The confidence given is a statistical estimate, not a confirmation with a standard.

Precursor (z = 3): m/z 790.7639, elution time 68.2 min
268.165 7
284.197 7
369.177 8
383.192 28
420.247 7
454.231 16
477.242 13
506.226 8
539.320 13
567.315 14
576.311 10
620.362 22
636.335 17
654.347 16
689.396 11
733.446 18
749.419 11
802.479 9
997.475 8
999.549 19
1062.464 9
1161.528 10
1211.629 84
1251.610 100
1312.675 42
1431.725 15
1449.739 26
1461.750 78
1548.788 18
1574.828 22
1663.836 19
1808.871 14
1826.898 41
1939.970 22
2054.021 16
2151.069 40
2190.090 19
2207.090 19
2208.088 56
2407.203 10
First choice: AVENVALVLPIPTGWEYTNKR (prob. 0.60)
Ions assigned: 284.197: int VAL, 1251.610: y10, 1461.750: y12, 1574.828: y13
Looks chimeric with: AIPGLDALSIGPNLYDVHTPDEHLSISSVK/4 at m/z 790.42, with 420.247: y4, 567.315: b6, 620.362: y6, 733.446: y7, 999.549: y9, 1211.629: y11, 1312.675: y12, 1449.739: y13, 1663.836: y15, 1826.898: y16, 1939.970: y17, 2054.021: y18, 2151.069: y19, 2208.088: y20

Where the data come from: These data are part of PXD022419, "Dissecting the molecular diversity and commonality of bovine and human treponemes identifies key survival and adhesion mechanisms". Sample conditions: organism: Treponema phagedenis; material: cell pellet. The peptides come from proteins digested with trypsin. Spectrometer: Q Exactive.